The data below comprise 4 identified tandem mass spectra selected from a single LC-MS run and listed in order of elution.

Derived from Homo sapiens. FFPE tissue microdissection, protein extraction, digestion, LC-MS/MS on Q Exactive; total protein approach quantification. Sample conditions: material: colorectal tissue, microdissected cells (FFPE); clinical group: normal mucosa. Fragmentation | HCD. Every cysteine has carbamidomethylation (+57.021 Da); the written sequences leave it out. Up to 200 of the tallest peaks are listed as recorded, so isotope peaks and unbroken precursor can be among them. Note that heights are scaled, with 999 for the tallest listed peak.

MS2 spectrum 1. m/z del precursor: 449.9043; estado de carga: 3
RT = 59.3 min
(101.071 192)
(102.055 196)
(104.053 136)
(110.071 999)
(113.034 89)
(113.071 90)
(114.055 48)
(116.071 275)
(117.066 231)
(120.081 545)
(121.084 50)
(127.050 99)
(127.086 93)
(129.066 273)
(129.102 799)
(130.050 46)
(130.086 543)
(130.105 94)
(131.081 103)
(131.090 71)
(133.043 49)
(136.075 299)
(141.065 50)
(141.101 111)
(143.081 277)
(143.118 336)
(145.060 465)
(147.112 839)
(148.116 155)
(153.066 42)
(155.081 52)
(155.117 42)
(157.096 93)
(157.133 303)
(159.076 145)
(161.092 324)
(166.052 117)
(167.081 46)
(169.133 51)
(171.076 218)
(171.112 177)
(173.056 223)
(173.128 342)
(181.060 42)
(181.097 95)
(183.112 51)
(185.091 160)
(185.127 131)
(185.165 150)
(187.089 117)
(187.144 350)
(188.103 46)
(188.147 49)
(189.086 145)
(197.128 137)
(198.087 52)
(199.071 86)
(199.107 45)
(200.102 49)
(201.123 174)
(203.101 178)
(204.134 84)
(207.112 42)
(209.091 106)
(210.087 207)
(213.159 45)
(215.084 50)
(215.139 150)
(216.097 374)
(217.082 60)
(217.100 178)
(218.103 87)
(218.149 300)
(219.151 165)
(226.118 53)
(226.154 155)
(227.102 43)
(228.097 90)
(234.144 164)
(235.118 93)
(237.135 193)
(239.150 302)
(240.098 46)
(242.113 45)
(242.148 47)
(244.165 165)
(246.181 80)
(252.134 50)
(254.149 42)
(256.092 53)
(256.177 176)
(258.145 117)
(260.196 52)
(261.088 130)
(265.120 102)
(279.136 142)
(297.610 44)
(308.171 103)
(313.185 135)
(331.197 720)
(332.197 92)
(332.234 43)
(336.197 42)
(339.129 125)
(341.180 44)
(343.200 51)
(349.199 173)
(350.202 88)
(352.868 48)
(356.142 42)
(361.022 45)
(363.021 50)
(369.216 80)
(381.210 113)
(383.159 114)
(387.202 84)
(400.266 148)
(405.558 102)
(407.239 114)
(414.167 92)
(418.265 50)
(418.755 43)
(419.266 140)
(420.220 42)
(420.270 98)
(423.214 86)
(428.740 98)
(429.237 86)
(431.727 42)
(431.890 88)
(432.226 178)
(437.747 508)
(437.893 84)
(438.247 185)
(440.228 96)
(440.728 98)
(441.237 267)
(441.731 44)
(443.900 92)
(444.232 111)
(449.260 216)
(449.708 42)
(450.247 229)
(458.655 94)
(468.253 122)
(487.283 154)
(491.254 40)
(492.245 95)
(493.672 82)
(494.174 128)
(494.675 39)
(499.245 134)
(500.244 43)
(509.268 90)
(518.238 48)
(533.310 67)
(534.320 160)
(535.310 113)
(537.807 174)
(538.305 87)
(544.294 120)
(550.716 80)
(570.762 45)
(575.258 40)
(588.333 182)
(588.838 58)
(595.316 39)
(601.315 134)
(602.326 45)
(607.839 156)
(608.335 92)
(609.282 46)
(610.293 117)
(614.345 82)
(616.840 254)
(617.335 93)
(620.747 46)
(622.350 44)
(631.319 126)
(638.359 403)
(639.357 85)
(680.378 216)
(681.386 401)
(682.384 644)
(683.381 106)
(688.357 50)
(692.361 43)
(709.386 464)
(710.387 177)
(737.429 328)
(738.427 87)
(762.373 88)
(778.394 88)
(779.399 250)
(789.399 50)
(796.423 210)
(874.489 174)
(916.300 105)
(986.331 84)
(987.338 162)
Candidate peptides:
1. N[+0.9840]GTTVHVGIHPSK - 99%
Elemental formula: C58H94N18O19
Calculated mass: 1346.6943 Da
Precursor mass error: -2.4 ppm
Bonds covered: 11 of 12
Marked peaks:
147.112 → y1
234.144 → y2
331.197 → y3
468.253 → y4
638.359 → y6
737.429 → y7
369.216 → y7++
874.489 → y8
437.747 → y8++
487.283 → y9++
537.807 → y10++
588.333 → y11++
616.840 → y12++
173.056 → b2
440.728 → b9++
129.102 → y1-H2O
130.086 → y1-NH3
313.185 → y3-H2O
157.096 → y3-H2O++
450.247 → y4-H2O
226.118 → y4-NH3++
428.740 → y8-H2O++
607.839 → y12-H2O++
256.092 → b3-H2O
431.727 → b9-H2O++
145.060 → a2
443.900 → precursor-H2O+++
444.232 → precursor-NH3+++
308.171 → internal-GIH
407.239 → internal-HVGI
110.071 → immonium H
130.105 → y1-H2O 13C
131.090 → y1-NH3 13C
148.116 → y1 13C
332.197 → y3 13C
429.237 → y8-H2O++ 13C
438.247 → y8++ 13C
538.305 → y10++ 13C
588.838 → y11++ 13C
639.357 → y6 13C
738.427 → y7 13C

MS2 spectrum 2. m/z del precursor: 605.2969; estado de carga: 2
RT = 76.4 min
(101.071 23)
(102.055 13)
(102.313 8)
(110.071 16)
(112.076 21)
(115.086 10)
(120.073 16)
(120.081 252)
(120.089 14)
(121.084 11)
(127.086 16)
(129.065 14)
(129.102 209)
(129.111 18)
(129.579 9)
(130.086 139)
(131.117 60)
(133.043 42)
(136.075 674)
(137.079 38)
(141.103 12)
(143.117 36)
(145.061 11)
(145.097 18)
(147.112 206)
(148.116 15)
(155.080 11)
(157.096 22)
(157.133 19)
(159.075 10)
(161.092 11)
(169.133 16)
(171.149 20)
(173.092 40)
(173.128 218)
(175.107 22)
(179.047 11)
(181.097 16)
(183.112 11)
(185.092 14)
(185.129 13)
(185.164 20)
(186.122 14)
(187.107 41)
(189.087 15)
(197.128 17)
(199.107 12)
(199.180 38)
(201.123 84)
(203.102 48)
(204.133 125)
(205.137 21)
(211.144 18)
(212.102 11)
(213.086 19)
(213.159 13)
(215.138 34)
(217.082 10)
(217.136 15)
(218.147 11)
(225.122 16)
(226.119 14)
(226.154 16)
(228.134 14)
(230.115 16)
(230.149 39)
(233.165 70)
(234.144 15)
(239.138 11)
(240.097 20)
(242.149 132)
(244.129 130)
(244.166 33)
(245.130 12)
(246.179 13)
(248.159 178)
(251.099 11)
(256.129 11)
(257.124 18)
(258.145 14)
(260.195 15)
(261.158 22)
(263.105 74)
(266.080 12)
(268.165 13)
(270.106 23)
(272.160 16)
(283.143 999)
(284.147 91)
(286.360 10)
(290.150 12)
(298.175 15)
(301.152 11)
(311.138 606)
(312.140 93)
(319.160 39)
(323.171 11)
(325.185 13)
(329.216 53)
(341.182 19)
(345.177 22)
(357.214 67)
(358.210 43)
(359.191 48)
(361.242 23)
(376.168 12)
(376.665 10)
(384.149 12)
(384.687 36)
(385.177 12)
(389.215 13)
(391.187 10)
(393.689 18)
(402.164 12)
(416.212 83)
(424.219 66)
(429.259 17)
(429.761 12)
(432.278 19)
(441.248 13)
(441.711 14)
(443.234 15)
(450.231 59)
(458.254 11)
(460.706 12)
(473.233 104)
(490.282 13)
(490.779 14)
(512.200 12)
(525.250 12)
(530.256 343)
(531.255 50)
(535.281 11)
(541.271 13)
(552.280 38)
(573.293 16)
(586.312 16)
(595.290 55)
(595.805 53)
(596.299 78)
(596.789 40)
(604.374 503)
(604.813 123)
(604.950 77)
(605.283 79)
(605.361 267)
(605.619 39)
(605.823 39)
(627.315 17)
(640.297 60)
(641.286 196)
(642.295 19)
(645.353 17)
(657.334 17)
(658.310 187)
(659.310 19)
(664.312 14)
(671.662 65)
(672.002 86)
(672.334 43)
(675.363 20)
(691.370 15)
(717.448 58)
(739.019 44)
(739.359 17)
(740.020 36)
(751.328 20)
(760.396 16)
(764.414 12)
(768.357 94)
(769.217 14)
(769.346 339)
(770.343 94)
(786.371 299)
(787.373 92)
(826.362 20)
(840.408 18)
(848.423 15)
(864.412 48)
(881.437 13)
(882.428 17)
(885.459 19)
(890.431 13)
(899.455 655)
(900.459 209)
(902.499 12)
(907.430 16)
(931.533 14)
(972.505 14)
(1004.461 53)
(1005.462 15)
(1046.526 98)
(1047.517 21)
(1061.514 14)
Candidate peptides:
1. YFIQQGGGPDK - 99%
Elemental formula: C55H80N14O17
Calculated mass: 1208.5826 Da
Precursor mass error: -2.8 ppm
Bonds covered: 9 of 10
Marked peaks:
147.112 → y1
359.191 → y3
416.212 → y4
473.233 → y5
530.256 → y6
658.310 → y7
786.371 → y8
393.689 → y8++
899.455 → y9
450.231 → y9++
1046.526 → y10
311.138 → b2
424.219 → b3
552.280 → b4
129.102 → y1-H2O
130.086 → y1-NH3
244.129 → y2-H2O
341.182 → y3-H2O
640.297 → y7-H2O
641.286 → y7-NH3
768.357 → y8-H2O
769.346 → y8-NH3
384.687 → y8-H2O++
385.177 → y8-NH3++
881.437 → y9-H2O
882.428 → y9-NH3
283.143 → a2
127.086 → internal-GP-CO
155.080 → internal-GP
185.092 → internal-PD-CO
212.102 → internal-GGP
213.086 → internal-PD
233.165 → internal-FI-CO
242.149 → internal-IQ
257.124 → internal-QQ
261.158 → internal-FI
270.106 → internal-GPD
389.215 → internal-FIQ
101.071 → immonium Q
120.081 → immonium F
136.075 → immonium Y
121.084 → immonium F 13C
137.079 → immonium Y 13C
148.116 → y1 13C
245.130 → y2-H2O 13C
284.147 → a2 13C
312.140 → b2 13C
531.255 → y6 13C
642.295 → y7-NH3 13C
659.310 → y7 13C
770.343 → y8-NH3 13C
787.373 → y8 13C
900.459 → y9 13C

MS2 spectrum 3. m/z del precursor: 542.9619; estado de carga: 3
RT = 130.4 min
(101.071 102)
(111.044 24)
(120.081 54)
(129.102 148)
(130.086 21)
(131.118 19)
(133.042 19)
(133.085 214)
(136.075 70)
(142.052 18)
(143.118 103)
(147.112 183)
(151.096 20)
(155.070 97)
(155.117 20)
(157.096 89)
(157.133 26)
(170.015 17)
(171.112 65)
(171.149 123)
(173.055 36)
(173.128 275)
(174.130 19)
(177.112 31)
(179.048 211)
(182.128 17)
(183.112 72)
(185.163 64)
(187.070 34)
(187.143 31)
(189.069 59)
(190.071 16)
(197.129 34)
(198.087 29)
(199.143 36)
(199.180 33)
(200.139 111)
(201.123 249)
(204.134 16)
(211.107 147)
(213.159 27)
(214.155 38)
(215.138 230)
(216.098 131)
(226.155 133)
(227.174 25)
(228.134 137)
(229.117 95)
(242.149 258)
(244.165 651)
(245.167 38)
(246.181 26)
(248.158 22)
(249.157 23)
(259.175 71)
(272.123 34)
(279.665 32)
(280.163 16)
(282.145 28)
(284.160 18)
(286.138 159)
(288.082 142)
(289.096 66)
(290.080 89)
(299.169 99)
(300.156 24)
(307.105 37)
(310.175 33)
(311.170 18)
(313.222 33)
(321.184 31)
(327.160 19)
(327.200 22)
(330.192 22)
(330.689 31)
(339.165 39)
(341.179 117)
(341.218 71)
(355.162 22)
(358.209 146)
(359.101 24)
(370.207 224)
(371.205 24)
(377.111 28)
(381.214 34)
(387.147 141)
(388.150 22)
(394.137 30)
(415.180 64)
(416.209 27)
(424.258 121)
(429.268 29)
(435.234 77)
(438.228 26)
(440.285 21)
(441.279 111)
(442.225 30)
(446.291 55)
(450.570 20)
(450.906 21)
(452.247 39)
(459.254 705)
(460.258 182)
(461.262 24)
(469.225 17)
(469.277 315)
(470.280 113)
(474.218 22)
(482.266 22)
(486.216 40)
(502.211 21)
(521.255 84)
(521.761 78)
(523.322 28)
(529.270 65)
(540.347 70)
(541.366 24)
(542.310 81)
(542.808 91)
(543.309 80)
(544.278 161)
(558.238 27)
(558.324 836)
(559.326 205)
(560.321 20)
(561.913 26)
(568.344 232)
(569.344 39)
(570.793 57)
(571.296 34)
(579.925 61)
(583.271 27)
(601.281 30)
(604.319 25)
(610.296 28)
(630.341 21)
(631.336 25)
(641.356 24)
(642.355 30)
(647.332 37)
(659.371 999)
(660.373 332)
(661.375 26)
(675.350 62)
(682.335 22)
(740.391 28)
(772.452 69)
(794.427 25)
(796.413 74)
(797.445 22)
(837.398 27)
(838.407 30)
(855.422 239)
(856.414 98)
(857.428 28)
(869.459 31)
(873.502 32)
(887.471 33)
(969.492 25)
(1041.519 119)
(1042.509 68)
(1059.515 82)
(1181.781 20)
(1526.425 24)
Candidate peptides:
1. AGIQVVGDDLTVTNPK - 99%
Elemental formula: C70H119N19O25
Calculated mass: 1625.8625 Da
Precursor mass error: +0.9 ppm
Bonds covered: 12 of 15
Marked peaks:
147.112 → y1
244.165 → y2
358.209 → y3
459.254 → y4
558.324 → y5
279.665 → y5++
659.371 → y6
330.192 → y6++
772.452 → y7
887.471 → y8
242.149 → b3
370.207 → b4
469.277 → b5
568.344 → b6
740.391 → b8
855.422 → b9
129.102 → y1-H2O
130.086 → y1-NH3
226.155 → y2-H2O
341.179 → y3-NH3
442.225 → y4-NH3
641.356 → y6-H2O
321.184 → y6-H2O++
435.234 → y8-H2O++
1041.519 → y10-H2O
1042.509 → y10-NH3
570.793 → y11-H2O++
452.247 → b5-NH3
837.398 → b9-H2O
101.071 → a2
214.155 → a3
441.279 → a5
540.347 → a6
143.118 → internal-GI-CO
157.096 → internal-VG
171.112 → internal-GI
171.149 → internal-VV-CO
173.055 → internal-GD
173.128 → internal-TV-CO
183.112 → internal-TV-H2O
187.143 → internal-LT-CO
197.129 → internal-LT-H2O
198.087 → internal-TN-H2O
199.143 → internal-VV
200.139 → internal-QV-CO
201.123 → internal-TV
215.138 → internal-LT
216.098 → internal-TN
228.134 → internal-QV
229.117 → internal-DL
272.123 → internal-VGD
288.082 → internal-GDD
299.169 → internal-GIQ
327.200 → internal-QVV
341.218 → internal-IQV
387.147 → internal-VGDD
416.209 → internal-TVTN
440.285 → internal-IQVV
174.130 → internal-TV-CO 13C
245.167 → y2 13C
388.150 → internal-VGDD 13C
460.258 → y4 13C
461.262 → y4 13C2
470.280 → b5 13C
559.326 → y5 13C
569.344 → b6 13C
571.296 → y11-H2O++ 13C
660.373 → y6 13C
661.375 → y6 13C2

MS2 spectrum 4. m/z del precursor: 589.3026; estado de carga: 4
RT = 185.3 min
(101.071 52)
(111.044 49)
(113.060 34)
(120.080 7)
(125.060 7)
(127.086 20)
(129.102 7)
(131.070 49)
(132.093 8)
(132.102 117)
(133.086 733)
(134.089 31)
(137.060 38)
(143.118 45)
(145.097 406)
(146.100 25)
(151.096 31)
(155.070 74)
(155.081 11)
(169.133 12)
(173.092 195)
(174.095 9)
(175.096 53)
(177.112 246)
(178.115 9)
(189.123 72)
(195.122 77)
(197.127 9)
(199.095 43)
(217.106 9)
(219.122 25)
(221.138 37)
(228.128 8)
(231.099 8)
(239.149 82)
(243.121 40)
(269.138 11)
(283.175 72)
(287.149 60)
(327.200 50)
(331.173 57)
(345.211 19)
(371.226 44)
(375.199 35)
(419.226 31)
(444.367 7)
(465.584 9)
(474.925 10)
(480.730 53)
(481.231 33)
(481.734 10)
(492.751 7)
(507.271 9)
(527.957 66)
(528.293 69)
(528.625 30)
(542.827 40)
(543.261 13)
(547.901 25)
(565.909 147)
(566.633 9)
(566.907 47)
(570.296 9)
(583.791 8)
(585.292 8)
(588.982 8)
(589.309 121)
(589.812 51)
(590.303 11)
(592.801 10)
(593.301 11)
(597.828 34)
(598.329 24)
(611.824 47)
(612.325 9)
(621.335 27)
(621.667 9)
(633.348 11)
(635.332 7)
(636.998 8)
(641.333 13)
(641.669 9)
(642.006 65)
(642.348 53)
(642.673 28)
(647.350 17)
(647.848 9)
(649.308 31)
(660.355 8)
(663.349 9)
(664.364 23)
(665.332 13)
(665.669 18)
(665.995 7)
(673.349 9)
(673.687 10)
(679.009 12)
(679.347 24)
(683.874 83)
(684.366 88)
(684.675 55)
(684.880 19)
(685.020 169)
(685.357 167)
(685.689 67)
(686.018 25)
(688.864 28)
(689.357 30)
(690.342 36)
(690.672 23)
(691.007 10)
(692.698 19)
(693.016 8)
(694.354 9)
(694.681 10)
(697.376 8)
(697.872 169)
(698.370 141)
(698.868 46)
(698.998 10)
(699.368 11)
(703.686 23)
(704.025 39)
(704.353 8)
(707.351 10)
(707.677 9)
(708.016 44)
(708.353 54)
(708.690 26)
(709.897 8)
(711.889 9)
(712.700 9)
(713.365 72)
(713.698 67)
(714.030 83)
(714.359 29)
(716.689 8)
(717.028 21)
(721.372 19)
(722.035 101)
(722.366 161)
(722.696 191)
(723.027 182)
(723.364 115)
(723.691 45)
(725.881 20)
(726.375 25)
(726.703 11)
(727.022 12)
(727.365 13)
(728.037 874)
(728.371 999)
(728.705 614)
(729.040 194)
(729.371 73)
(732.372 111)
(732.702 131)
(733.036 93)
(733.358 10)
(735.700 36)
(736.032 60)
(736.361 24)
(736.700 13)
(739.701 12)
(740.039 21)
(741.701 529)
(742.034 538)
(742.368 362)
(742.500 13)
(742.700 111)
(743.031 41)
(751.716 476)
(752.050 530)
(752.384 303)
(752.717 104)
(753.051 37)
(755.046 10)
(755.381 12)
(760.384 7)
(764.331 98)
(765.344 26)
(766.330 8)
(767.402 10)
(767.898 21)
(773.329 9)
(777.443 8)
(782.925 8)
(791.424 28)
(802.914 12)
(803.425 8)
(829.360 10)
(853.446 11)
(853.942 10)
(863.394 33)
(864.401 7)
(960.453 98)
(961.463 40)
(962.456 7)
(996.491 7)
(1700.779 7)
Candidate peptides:
1. TAEENLDRRVPIPVDRSCGGL - 99%
Elemental formula: C97H164N32O34S
Calculated mass: 2353.1808 Da
Precursor mass error: +0.2 ppm
Bonds covered: 16 of 20
Marked peaks:
132.102 → y1
189.123 → y2
649.308 → y6
764.331 → y7
863.394 → y8
960.453 → y9
480.730 → y9++
635.332 → y12++
791.424 → y14++
527.957 → y14+++
642.006 → y17+++
685.020 → y18+++
728.037 → y19+++
751.716 → y20+++
173.092 → b2
773.329 → b7
543.261 → b9++
592.801 → b10++
641.333 → b11++
697.872 → b12++
465.584 → b12+++
853.446 → b15++
621.335 → b16+++
703.686 → b18+++
741.701 → b20+++
782.925 → y14-NH3++
155.081 → b2-H2O
583.791 → b10-H2O++
688.864 → b12-H2O++
689.357 → b12-NH3++
145.097 → a2
169.133 → internal-VP-CO
197.127 → internal-VP
146.100 → a2 13C
174.095 → b2 13C
481.231 → y9++ 13C
481.734 → y9++ 13C2
528.293 → y14+++ 13C
528.625 → y14+++ 13C2
593.301 → b10++ 13C
621.667 → b16+++ 13C
685.357 → y18+++ 13C
685.689 → y18+++ 13C2
686.018 → y18+++ 13C3
698.370 → b12++ 13C
698.868 → b12++ 13C2
699.368 → b12++ 13C3
704.025 → b18+++ 13C
704.353 → b18+++ 13C2
728.371 → y19+++ 13C
728.705 → y19+++ 13C2
729.040 → y19+++ 13C3
742.034 → b20+++ 13C
742.368 → b20+++ 13C2
742.700 → b20+++ 13C3
752.050 → y20+++ 13C
752.384 → y20+++ 13C2
752.717 → y20+++ 13C3
853.942 → b15++ 13C
864.401 → y8 13C
961.463 → y9 13C